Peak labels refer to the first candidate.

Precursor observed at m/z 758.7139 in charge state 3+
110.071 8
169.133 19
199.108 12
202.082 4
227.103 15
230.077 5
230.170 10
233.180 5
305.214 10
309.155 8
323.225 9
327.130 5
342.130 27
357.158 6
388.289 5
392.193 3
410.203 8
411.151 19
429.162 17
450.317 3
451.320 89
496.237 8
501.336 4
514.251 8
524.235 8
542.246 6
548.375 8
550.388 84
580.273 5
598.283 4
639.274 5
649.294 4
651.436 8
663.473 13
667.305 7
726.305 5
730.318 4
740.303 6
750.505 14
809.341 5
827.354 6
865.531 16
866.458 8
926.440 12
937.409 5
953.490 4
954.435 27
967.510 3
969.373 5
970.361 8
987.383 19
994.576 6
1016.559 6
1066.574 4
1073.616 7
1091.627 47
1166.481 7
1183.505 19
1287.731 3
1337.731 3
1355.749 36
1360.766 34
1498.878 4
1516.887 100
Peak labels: 451.320 is y1 | 550.388 is y2 | 1091.627 is y7 | 342.130 is int. PED | 987.383 is b9 | 1183.505 is b11 | 429.162 is int. PEDS | 865.531 is y5 | 227.103 is int. PE | 750.505 is y4 | 663.473 is y3 | 199.108 is int. PE-CO | 305.214 is whole tag | 410.203 is int. PPNT | 970.361 is b9-NH3 | 309.155 is int. PPN | 1166.481 is b11-NH3 | 1073.616 is y7-H2O | 542.246 is int. PEDSL | 994.576 is y6 | 827.354 is b8 | 357.158 is int. C[Carbamidomethyl]PV | 809.341 is b8-H2O | 639.274 is b6 | 230.077 is b2 | 969.373 is b9-H2O | 726.305 is b7 | 327.130 is b3 | 598.283 is int. PPNTST | 202.082 is a2
Shortlist:
  NDPPNTSTC[Carbamidomethyl]PVPEDSLVK[TMTpro], probability 99%
Theoretical neutral mass: 2273.1170 Da
Mass error: +1.3 ppm
Backbone bonds with an ion: 13 of 17
Protein: GPRIN family member 3 (Gprin3, A0ABK0LZG4)
Location: 188-205
Species: Rattus norvegicus
Neutral mass: 2273.120 Da
Stretches of unproven order: N1-D2, P4-T6, P10-V11

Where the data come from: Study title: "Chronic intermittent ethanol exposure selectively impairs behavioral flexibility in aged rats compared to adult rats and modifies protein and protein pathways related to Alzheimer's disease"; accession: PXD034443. Species of origin: Rattus norvegicus. Sample conditions: material: hippocampus; time: young adult (8 weeks old at start); tmt mix: ethanol gavage and water gavage rats; fraction: 6. Protease used: trypsin. MS/MS acquired on Q Exactive HF.